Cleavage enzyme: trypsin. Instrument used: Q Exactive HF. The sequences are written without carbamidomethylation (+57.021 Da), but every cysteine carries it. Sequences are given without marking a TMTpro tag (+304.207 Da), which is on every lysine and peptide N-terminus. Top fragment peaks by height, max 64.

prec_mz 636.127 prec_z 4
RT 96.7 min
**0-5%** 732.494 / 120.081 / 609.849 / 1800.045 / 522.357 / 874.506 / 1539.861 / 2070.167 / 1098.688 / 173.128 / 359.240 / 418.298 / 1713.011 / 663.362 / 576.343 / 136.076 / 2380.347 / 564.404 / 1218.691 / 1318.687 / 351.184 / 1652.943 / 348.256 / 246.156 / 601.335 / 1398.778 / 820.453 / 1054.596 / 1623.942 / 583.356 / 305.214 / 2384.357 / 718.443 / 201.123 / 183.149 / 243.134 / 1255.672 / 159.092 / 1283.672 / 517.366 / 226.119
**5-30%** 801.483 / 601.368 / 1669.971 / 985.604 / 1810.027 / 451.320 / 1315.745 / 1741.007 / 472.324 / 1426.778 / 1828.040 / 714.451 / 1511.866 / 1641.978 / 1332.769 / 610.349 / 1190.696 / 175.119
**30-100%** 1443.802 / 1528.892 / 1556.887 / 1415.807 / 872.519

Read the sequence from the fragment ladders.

The 4+ precursor at m/z 636.127 corresponds to a neutral mass of 2540.479 Da.

In the y series, reading runs from the C-terminus and begins at water plus a proton (19.018):
y1 175.119: +156.101 = R
y2 246.156: +71.037 = A
y3 359.240: +113.084 = L/I
y4 472.324: +113.084 = L/I
y5 601.368: +129.044 = E
y6 714.451: +113.083 = L/I
y7 801.483: +87.032 = S
y8 872.519: +71.036 = A
y9 985.604: +113.085 = L/I
y10 1098.688: +113.084 = L/I
What remains between the final y ion and the whole peptide (MH+)? 1442.80 = a gap (residues unknown)

In the b series, reading runs from the N-terminus and begins at a proton (1.007):
b2 576.343: +575.336 = tentatively D + R, after taking off the terminal +304.21, order unknown
b 1218.691: +642.348 = a gap (residues unknown)
b 1315.745: +97.054 = P
b 1443.802: +128.057 = Q
b 1556.887: +113.085 = L/I
b 1669.971: +113.084 = L/I
b 1741.007: +71.036 = A
b 1828.040: +87.033 = S
b 2070.167: +242.127 = tentatively E + L/I, order unknown

Reading, N- to C-terminus: [575.336][642.348]PQLLASLELLAR (unresolved stretches are given as masses). Any L could be I.

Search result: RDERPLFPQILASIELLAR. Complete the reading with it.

575.336: (tmtpro)-RD, 575.335 by calculation
642.348: ERPLF, 642.349 by calculation
Peptide mass: 2540.476 Da (calculated).

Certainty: very high
Identified fragments:
| m/z | ion |
|---|---|
| 120.081 | immonium F |
| 173.128 | int. SI-CO |
| 175.119 | y1 |
| 201.123 | int. SI |
| 226.119 | int. PQ |
| 243.134 | int. IE |
| 246.156 | y2 |
| 305.214 | tag ion |
| 359.240 | y3 |
| 472.324 | y4 |
| 576.343 | b2 |
| 583.356 | y5-H2O |
| 601.335 | b7-NH3++ |
| 601.368 | y5 |
| 609.849 | b7++ |
| 610.349 | b7++ isotope |
| 714.451 | y6 |
| 801.483 | y7 |
| 872.519 | y8 |
| 985.604 | y9 |
| 1054.596 | b6-NH3 |
| 1098.688 | y10 |
| 1190.696 | a7 |
| 1218.691 | b7 |
| 1315.745 | b8 |
| 1415.807 | a9 |
| 1426.778 | b9-NH3 |
| 1443.802 | b9 |
| 1528.892 | a10 |
| 1539.861 | b10-NH3 |
| 1556.887 | b10 |
| 1641.978 | a11 |
| 1652.943 | b11-NH3 |
| 1669.971 | b11 |
| 1713.011 | a12 |
| 1741.007 | b12 |
| 1800.045 | a13 |
| 1810.027 | b13-H2O |
| 1828.040 | b13 |
| 2070.167 | b15 |